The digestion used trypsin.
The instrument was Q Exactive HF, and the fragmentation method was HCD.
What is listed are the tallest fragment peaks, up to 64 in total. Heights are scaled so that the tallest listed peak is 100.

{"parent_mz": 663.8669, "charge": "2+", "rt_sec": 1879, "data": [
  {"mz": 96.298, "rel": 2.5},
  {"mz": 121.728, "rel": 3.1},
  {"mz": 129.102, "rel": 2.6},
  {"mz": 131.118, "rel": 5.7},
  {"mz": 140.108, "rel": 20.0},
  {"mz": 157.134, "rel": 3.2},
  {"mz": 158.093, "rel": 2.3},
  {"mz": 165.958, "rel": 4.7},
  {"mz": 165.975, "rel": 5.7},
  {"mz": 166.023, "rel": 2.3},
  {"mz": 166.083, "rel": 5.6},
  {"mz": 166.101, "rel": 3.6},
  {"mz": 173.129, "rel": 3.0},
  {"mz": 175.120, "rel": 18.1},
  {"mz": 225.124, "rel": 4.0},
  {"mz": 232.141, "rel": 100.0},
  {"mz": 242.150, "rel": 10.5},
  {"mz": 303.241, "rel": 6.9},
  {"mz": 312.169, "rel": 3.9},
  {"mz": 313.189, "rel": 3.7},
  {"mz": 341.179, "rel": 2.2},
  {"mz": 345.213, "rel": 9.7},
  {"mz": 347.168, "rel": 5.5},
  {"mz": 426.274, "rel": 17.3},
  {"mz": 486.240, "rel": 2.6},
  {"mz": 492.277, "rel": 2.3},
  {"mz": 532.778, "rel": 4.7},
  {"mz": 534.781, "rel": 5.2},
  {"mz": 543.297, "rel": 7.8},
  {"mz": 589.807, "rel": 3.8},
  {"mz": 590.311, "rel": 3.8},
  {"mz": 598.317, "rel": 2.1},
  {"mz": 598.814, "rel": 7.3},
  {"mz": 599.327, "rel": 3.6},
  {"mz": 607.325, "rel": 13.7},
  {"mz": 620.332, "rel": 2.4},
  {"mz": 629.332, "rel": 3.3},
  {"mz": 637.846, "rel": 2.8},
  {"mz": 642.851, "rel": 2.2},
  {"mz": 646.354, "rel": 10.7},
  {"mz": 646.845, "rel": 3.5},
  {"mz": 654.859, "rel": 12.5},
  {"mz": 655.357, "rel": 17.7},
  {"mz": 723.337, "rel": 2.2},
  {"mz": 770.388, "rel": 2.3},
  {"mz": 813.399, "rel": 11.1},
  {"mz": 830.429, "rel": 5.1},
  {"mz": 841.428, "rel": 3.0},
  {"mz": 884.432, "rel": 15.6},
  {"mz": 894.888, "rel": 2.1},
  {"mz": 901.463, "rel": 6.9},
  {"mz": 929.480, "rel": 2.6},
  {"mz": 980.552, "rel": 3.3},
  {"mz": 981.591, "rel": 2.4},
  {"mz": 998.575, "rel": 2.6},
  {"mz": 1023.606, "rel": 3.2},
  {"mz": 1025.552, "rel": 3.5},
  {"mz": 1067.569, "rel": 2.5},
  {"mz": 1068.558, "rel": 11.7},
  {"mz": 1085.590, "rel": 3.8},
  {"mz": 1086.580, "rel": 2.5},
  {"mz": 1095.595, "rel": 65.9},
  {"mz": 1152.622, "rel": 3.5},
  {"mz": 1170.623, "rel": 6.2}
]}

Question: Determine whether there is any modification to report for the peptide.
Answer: Yes, it is modified: propionylation on K3.

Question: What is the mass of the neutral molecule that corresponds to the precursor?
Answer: From (m/z − 1.00728) × 2 we get 1325.719 Da.

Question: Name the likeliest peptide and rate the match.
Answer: IQK[Propionyl]AGGNVRDGR
ID confidence: high

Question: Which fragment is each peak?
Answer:
175.120 y1
232.141 y2
347.168 y3
830.429 y8
901.463 y9
1085.590 y10
543.297 y10++
607.325 y11++
242.150 b2
426.274 b3
980.552 b9
1095.595 b10
1152.622 b11
158.093 y1-NH3
486.240 y4-NH3
813.399 y8-NH3
884.432 y9-NH3
1067.569 y10-H2O
1068.558 y10-NH3
534.781 y10-NH3++
598.317 y11-H2O++
598.814 y11-NH3++
225.124 b2-NH3
654.859 precursor-H2O++
655.357 precursor-NH3++
313.189 internal QK[Propionyl]

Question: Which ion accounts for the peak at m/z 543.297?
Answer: At m/z 543.297 the ion is y10++, which denotes the last 10 residues (KAGGNVRDGR), charge 2+.

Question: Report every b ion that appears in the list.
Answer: b2, b3, b9, b10 and b11.

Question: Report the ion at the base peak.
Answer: m/z 232.141 is assigned as y2, that is, the last 2 residues (GR), charge 1+.

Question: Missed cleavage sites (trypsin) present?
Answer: 1 found, after R9.